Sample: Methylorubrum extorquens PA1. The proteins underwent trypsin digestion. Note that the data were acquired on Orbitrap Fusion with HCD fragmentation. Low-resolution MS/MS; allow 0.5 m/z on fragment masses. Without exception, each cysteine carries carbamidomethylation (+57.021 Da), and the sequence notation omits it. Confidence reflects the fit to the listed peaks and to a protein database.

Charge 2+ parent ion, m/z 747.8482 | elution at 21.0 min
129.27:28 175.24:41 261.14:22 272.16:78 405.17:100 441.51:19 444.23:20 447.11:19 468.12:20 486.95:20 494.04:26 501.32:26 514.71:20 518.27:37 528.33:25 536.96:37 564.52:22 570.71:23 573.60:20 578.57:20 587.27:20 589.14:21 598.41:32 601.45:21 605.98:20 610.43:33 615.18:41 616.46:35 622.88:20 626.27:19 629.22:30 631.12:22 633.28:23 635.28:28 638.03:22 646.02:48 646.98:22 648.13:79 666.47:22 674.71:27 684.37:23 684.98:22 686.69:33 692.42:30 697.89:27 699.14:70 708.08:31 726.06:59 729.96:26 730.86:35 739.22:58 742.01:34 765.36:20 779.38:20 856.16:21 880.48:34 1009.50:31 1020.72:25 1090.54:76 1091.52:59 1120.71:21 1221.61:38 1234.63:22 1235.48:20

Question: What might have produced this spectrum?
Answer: AEREETSATDMVR [secure, 99%]

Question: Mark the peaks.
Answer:
y1: 175.24
y3: 405.17
a5: 587.27
y11 2+: 648.13
y6: 692.42
precursor-H2O 2+: 739.22
y7: 779.38
y8: 880.48
y9: 1009.50
b10: 1090.54
b10 iso1: 1091.52
b11: 1221.61

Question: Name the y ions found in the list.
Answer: y1, y3, y6, y7, y8, y9 and y11.

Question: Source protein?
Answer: Murein DD-endopeptidase, penicillin-insensitive (Modular protein) (TK0001_2441, A0A2N9AP13), residues 163 to 175; the same sequence is also encoded elsewhere (other genes: 1).

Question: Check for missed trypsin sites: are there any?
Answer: Uncut after R3; total 1.

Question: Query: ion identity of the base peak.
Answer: m/z 405.17 is due to y3, that is, the last 3 residues (MVR), charge 1+.